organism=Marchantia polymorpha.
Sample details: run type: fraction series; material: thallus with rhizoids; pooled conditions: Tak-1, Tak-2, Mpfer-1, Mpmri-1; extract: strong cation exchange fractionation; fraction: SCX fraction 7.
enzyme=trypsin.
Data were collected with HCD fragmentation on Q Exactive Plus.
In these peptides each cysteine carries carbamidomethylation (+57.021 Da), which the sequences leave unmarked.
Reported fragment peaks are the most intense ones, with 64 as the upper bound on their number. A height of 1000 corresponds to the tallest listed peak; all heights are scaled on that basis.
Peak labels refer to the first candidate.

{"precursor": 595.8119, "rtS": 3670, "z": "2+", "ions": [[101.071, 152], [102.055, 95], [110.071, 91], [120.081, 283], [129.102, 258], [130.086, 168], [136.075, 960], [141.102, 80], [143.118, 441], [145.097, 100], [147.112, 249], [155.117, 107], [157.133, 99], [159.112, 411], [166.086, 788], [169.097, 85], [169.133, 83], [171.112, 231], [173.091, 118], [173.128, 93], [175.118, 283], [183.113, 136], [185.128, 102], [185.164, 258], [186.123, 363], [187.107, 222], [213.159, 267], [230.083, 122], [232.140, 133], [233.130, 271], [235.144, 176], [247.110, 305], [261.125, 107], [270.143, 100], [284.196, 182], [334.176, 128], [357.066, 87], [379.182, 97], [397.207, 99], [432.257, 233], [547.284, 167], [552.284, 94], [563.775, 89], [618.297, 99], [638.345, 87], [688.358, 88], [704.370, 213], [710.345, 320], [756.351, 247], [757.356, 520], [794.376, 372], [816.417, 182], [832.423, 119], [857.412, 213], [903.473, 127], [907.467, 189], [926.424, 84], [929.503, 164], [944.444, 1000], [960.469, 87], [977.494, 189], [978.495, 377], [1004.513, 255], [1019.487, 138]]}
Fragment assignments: a2 = 159.112; y1 = 175.118; y8 = 1004.513; b2 = 187.107; y5 = 704.370; imm(Q) = 101.071; y7 = 903.473; y6 = 832.423; b3-18 = 270.143; imm(E) = 102.055; b2-18 = 169.097
Peptide call: SVTAQWETIR 90%
Formula: C52H83N15O17
Precursor error: +0.1 ppm
Matched intensity: 15%
Cleavages seen: 5 of 9
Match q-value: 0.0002
Precursor neutral mass: 1189.609 Da
Further peaks fit a co-eluting peptide: VM[Oxidation]SFYDSIGR [z=2] - y2 = 232.140; b2 = 247.110; y4 = 432.257; y5 = 547.284; y6 = 710.345; y7 = 857.412; y8 = 944.444